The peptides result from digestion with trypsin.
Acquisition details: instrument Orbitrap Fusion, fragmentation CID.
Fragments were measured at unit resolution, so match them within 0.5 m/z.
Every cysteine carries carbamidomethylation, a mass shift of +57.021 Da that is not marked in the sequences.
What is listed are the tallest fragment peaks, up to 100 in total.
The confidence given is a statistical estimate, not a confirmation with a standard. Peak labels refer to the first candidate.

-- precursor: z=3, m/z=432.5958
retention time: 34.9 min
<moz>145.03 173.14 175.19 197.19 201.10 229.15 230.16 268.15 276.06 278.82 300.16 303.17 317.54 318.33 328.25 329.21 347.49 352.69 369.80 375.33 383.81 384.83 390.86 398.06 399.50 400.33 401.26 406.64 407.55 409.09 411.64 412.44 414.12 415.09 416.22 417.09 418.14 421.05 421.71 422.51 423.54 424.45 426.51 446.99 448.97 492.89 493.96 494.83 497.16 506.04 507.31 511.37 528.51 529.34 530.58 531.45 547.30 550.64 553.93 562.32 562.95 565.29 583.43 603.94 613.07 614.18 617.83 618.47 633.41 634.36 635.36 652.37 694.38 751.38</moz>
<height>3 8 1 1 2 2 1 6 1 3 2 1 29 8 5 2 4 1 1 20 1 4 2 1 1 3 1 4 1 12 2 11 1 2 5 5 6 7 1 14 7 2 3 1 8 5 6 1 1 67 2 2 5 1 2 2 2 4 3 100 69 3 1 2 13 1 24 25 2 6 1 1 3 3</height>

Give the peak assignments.
y5^2 (328.25), y6^2 (384.83), y8^2 (506.04), y9^2 (562.32), y9^3 (375.33), y10^2 (613.07), y10^3 (409.09), b2 (173.14), b3-H2O (268.15), a2 (145.03)

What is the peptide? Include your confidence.
ATINQLVRQPR - 99%

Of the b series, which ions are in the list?
b2.

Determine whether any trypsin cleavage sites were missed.
1: after R8.